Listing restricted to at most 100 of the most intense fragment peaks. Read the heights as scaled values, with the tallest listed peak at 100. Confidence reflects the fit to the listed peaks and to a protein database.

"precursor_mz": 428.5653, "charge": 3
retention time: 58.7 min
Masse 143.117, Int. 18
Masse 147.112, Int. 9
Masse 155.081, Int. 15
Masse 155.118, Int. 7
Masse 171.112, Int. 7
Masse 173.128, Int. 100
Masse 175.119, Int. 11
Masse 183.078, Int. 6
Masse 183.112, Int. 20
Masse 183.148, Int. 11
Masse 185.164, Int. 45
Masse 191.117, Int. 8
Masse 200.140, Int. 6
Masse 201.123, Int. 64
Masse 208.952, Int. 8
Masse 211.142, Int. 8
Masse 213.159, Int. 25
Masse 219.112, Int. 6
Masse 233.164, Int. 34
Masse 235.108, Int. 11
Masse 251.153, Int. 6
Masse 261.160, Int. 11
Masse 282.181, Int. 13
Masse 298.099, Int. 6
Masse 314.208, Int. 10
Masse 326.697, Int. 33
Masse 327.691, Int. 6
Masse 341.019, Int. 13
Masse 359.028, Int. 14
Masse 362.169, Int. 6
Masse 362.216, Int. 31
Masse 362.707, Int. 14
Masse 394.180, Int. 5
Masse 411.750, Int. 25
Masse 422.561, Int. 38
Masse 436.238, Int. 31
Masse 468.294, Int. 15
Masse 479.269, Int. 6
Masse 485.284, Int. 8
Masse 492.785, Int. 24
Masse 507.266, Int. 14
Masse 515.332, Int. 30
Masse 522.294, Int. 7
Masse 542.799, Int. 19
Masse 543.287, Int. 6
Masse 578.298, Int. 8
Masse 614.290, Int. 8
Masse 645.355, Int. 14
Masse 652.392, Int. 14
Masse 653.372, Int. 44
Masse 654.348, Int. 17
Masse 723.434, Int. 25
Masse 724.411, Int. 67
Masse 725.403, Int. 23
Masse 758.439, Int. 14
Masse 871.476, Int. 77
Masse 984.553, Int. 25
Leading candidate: QADFVAHNILR (99%)
Mods: none | Molecular formula: C57H90N18O16 | Calculated monoisotopic mass: 1282.6782 Da | Error: -3.2 ppm | Bonds covered: 7 of 10 | Observed mass: 1282.674 Da | Order not fixed by the main ion series: Q1-A2, N8-L10
Fragment assignments: {"175.119": "y1", "183.078": "b2-NH3", "298.099": "b3-NH3", "326.697": "y5++", "362.169": "int. DFV", "362.216": "y6++", "411.750": "y7++", "422.561": "prec-H2O+++", "485.284": "y8++", "515.332": "y4", "542.799": "y9++", "614.290": "b6-H2O", "652.392": "y5"}

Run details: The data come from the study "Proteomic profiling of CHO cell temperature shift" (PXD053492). The sample was taken from Cricetulus griseus. The sample: strain: CHO-K1 (monoclonal antibody producing); material: cells; medium: SFM-II; treatment: 37 °C (no shift). Proteolytic enzyme: trypsin. Acquisition: HCD on Orbitrap Eclipse.